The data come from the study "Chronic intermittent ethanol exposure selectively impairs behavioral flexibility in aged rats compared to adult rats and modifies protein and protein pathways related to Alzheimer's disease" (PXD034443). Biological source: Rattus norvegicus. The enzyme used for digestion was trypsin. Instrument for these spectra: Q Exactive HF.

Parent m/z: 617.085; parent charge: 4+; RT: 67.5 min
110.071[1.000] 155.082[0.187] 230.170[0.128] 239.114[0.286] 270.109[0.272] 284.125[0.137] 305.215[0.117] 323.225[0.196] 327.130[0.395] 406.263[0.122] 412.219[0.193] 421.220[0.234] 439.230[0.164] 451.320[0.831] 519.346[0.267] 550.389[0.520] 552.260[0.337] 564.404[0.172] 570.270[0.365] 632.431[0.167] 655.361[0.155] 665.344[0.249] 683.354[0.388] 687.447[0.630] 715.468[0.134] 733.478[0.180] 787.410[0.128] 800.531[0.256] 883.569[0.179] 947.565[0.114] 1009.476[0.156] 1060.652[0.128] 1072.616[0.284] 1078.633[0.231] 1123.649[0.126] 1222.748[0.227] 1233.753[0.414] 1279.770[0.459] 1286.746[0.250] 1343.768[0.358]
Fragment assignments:
- 110.07: imm(H)
- 451.32: y1
- 687.45: y3
- 550.39: y2
- 1279.77: y9-CH4SO
- 327.13: int. PGDG
- 683.35: b6
- 570.27: b5
- 1343.77: y9
- 552.26: b5-H2O
- 239.11: b2
- 270.11: int. PGD
- 800.53: y4
- 1286.75: y8
- 665.34: b6-H2O
- 421.22: b4-H2O
- 1222.75: y8-CH4SO
- 155.08: int. PG
- 883.57: y5-CH4SO
- 439.23: b4
- 1009.48: b10
- 655.36: a6
- 284.13: int. GPE
- 1060.65: y6
- 305.22: whole tag
- 947.57: y5
Top hit: HTVTMIPGDGIGPELM(ox)LHVK(tmtpro)
Assignment confidence: secure, 99%
Alternative assignments: n/a
PTMs: oxidation on M16 and a TMTpro tag on K20 | Molecular formula: C103[13C]7H182N26[15N]2O31S2 | Intensity explained: 75% | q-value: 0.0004 | From protein: Isocitrate dehydrogenase [NAD] subunit gamma 1, mitochondrial (Idh3g, P41565) | Organism: Rattus norvegicus